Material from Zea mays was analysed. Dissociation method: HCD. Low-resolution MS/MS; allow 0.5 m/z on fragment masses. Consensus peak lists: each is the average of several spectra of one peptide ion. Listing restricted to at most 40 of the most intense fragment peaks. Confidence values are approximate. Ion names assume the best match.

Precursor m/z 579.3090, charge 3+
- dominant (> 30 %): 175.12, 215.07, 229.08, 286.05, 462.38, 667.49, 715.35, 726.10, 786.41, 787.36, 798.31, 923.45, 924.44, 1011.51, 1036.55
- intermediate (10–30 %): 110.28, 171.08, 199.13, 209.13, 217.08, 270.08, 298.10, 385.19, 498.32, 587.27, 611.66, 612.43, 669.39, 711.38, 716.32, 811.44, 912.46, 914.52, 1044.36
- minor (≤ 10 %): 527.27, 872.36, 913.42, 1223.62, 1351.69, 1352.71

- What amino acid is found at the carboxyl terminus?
  Arginine, symbol R.

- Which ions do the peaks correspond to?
  175.12: y1 +R | 587.27: y5 | 715.35: y6 +Q | 786.41: y7 +A | 923.45: y8 +H | 462.38: y8^2+ | 1036.55: y9 +L | 611.66: y10^2+ +W | 726.10: y12^2+ +VE | 215.07: b2 +VD | 286.05: b3 +A | 385.19: y3 or b4 | 667.49: b12-18^2+ or y11-18^2+ | 1351.69: y11 or b12 | 716.32: y6 isotope | 787.36: y7 isotope | 924.44: y8 isotope

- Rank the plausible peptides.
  {"VDAVEWLHAQTTLPR": "99%"}

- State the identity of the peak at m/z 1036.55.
  It is y9 at m/z 1036.55: the last 9 residues (LHAQTTLPR), charge 1+.

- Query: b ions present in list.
  b2 and b3.